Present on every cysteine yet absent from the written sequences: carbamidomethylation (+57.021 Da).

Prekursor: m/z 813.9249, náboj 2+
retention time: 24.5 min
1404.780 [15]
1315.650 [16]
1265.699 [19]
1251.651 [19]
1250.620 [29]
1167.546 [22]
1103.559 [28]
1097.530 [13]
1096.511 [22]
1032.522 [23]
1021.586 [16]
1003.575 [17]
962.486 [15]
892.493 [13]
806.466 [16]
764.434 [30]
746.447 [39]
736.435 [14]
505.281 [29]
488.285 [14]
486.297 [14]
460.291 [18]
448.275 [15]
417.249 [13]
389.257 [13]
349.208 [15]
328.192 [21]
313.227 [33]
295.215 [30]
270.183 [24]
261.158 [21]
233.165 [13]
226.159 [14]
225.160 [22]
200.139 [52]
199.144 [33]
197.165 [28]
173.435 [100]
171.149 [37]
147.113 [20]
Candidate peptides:
1. AKLFAAETAM(+15.99)EVTTK	99%
Molecular formula: C71H119N17O24S
Calculated mass: 1625.8335 Da
Precursor error: +1.1 ppm
Share of listed intensity explained: 34%
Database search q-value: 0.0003
Residues the ladder does not order: A1-K2, A6-E11
Peak annotations: 147.113: y1 | 200.139: b2 | 295.215: b3-18 | 313.227: b3 | 349.208: y3 | 389.257: int(KLF) | 448.275: y4 | 460.291: b4 | 1032.522: b10-18 | 1096.511: y10 | 1103.559: y11-64 | 1167.546: y11 | 1250.620: y12-64

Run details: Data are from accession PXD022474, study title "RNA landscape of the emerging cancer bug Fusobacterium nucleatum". Species of origin: Fusobacterium nucleatum subsp. nucleatum ATCC 23726. Protein cleavage by trypsin. Acquisition details: instrument Orbitrap Fusion, fragmentation HCD.